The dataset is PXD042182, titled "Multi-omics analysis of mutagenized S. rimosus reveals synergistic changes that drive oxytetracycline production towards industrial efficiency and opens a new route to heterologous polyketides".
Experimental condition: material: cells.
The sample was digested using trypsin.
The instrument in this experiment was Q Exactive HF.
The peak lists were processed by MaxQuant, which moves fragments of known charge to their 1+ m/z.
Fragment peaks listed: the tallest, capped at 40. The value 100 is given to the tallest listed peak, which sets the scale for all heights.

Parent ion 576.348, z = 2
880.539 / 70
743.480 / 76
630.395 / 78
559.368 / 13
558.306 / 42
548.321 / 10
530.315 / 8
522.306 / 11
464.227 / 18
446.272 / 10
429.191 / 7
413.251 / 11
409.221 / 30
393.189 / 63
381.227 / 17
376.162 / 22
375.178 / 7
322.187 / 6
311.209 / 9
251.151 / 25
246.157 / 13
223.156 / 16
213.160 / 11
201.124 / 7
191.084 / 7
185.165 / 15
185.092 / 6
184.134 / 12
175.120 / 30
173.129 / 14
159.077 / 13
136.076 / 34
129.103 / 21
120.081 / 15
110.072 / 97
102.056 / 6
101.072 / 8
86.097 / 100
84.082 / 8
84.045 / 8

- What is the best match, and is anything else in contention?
  * SALHLAISLAR	confident, 99%

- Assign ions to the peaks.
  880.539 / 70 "y8+"
743.480 / 76 "y7+"
630.395 / 78 "y6+"
559.368 / 13 "unassigned"
558.306 / 42 "unassigned"
548.321 / 10 "unassigned"
530.315 / 8 "unassigned"
522.306 / 11 "b5+"
464.227 / 18 "unassigned"
446.272 / 10 "y4+"
429.191 / 7 "unassigned"
413.251 / 11 "unassigned"
409.221 / 30 "b4+"
393.189 / 63 "unassigned"
381.227 / 17 "a4+"
376.162 / 22 "unassigned"
375.178 / 7 "unassigned"
322.187 / 6 "internal-ALH"
311.209 / 9 "unassigned"
251.151 / 25 "internal-LH"
246.157 / 13 "y2+"
223.156 / 16 "internal-LH-CO"
213.160 / 11 "unassigned"
201.124 / 7 "internal-IS"
191.084 / 7 "unassigned"
185.165 / 15 "unassigned"
185.092 / 6 "unassigned"
184.134 / 12 "unassigned"
175.120 / 30 "y1+"
173.129 / 14 "internal-IS-CO"
159.077 / 13 "b2+"
136.076 / 34 "unassigned"
129.103 / 21 "unassigned"
120.081 / 15 "unassigned"
110.072 / 97 "H immonium"
102.056 / 6 "unassigned"
101.072 / 8 "unassigned"
86.097 / 100 "L/I immonium"
84.082 / 8 "unassigned"
84.045 / 8 "unassigned"

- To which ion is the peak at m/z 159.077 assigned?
  The ion observed at m/z 159.077 is b2+. It represents the first 2 residues (SA), charge 1+.

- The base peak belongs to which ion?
  The signal at m/z 86.097 is annotated L/I immonium: the immonium ion of leucine or isoleucine.

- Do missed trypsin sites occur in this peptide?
  No site was missed.

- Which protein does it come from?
  Formaldehyde dismutase (fdm1, A0ABY3YVS7), residues 296 to 306.